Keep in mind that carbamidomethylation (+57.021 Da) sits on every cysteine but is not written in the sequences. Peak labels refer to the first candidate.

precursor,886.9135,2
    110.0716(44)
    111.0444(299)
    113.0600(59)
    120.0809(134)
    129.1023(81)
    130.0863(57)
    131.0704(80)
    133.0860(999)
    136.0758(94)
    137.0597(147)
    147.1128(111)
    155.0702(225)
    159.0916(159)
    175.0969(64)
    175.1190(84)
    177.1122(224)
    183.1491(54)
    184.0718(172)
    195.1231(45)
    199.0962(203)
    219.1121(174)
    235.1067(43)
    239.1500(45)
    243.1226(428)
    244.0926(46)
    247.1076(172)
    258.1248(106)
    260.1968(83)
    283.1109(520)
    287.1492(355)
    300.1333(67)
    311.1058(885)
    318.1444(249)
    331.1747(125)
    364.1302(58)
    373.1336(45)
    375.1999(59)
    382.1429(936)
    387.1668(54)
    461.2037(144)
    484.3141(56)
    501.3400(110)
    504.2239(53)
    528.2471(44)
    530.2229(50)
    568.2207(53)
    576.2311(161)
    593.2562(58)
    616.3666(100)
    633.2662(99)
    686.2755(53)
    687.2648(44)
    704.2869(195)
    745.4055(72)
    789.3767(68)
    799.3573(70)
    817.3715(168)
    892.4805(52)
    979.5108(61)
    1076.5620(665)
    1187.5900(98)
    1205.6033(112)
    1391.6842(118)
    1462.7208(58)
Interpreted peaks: 147.1128 is y1 +K; 260.1968 is y2 +L; 501.3400 is y4 +QI; 616.3666 is y5 +D; 745.4055 is y6 +E; 892.4805 is y7 +F; 979.5108 is y8 +S; 1076.5620 is y9 +P; 1205.6033 is y10 +E; 1391.6842 is y11 +W; 1462.7208 is y12 +A; 311.1058 is b2 +M[+15.9949]Y; 382.1429 is b3 +A; 568.2207 is b4 +W; 129.1023 is y1-H2O; 130.0863 is y1-NH3; 484.3141 is y4-NH3; 1187.5900 is y10-H2O; 247.1076 is b2-CH4SO; 318.1444 is b3-CH4SO; 364.1302 is b3-H2O; 504.2239 is b4-CH4SO; 633.2662 is b5-CH4SO; 283.1109 is a2; 235.1067 is int. YA; 244.0926 is int. DQ; 258.1248 is int. AW; 373.1336 is int. EDQ; 387.1668 is int. AWE; 461.2037 is int. EPSF; 576.2311 is int. PSFED; 704.2869 is int. PSFEDQ; 120.0809 is Imm-F; 136.0758 is Imm-Y; 159.0916 is Imm-W
Candidate peptides:
1) M[+15.9949]YAWEPSFEDQILK - high, 99%
PTMs: oxidation on M1; Matched intensity: 57%; Neutral mass: 1771.812 Da; Order taken from the database: M1-Y2, Q11-I12

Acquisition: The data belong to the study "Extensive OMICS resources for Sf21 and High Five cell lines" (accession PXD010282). The study's record names Spodoptera frugiperda and Trichoplusia ni. The protein sample was treated with trypsin for digestion. Fragments with a clear isotope pattern were recalculated as singly charged ions.